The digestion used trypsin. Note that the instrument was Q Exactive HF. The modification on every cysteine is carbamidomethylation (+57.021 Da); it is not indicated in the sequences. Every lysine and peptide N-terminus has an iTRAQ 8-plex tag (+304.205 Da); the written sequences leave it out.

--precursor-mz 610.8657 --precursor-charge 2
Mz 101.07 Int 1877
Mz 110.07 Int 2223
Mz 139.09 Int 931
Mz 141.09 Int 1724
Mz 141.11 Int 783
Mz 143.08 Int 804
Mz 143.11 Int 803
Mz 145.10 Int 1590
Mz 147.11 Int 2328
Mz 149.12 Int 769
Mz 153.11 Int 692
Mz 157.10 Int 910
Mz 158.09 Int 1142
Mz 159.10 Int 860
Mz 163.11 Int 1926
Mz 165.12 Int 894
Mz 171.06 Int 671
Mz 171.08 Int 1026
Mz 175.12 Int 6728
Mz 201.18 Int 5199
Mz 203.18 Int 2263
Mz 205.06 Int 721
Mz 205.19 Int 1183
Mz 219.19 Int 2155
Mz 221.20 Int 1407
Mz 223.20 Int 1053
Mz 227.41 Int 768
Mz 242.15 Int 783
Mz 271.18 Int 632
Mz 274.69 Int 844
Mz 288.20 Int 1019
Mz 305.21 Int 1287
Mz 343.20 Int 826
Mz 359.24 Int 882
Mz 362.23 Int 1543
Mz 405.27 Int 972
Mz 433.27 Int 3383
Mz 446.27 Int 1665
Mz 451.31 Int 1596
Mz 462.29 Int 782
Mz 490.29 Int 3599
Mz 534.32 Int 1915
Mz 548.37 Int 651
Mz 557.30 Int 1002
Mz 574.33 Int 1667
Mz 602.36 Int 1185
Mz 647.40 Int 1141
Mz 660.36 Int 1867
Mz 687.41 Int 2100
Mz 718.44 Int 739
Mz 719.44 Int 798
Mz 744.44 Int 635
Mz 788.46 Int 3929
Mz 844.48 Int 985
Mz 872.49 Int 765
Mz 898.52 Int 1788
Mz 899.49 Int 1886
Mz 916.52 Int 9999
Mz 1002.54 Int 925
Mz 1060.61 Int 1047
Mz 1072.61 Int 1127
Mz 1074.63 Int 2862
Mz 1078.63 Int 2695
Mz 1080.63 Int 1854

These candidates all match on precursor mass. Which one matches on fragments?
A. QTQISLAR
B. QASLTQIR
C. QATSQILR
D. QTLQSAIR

QTLQSAIR (D).

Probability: 0.99
Ions assigned: 175.12 y1, 288.20 y2, 359.24 y3, 446.27 y4, 574.33 y5, 687.41 y6, 788.46 y7, 433.27 b1, 534.32 b2, 647.40 b3, 158.09 y1-NH3, 271.18 y2-NH3, 557.30 y5-NH3, 844.48 b5-H2O, 405.27 a1, 602.36 prec-NH3++, 343.20 int(TLQ), 101.07 imm. Q, 305.21 tag ion